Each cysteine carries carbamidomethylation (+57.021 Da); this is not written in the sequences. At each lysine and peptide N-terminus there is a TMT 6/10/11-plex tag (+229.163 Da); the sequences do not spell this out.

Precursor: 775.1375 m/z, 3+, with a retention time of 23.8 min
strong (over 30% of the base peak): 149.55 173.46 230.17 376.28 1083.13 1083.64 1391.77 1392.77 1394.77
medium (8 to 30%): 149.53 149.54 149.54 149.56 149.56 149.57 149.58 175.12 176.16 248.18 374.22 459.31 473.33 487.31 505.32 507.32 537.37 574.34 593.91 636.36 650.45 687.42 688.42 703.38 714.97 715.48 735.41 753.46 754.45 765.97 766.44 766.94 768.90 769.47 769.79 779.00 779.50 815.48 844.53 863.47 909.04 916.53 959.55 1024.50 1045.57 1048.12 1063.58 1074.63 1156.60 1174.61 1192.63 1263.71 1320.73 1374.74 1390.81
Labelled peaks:
376.28: y1
507.32: y2
636.36: y3
1024.50: y6
537.37: b3++
593.91: b4++
650.45: b5++
714.97: b6++
779.00: b7++
844.53: b8++
909.04: b9++
230.17: tag ion
715.48: b6++ iso1
779.50: b7++ iso1
Top hit: KKEIIEQMEMK
Posterior probability: 0.99
Alternative assignments: nothing close
Molecular formula: C92[13C]16H187N19[15N]4O27S2
Mass error: +3.5 ppm
Bond coverage: 8 of 10
Protein match: Exocyst complex component 5 (EXOC5, O00471)
Position in protein: 521-531
Organism: Homo sapiens
Probably co-isolated: GSISIQTEEK, charge 2, m/z 775.44; its peaks: b2 374.22, b3 487.31, y2 505.32, b4 574.34, b5 687.42, y4 735.41, b6 815.48, y5 863.47, b7 916.53, b8 1045.57, y7 1063.58, b9 1174.61

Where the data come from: The sample material stems from Homo sapiens. Sample details: material: sperm from semen; clinical group: normal. The proteins underwent trypsin digestion. The instrument was Orbitrap Fusion, and the fragmentation method was HCD.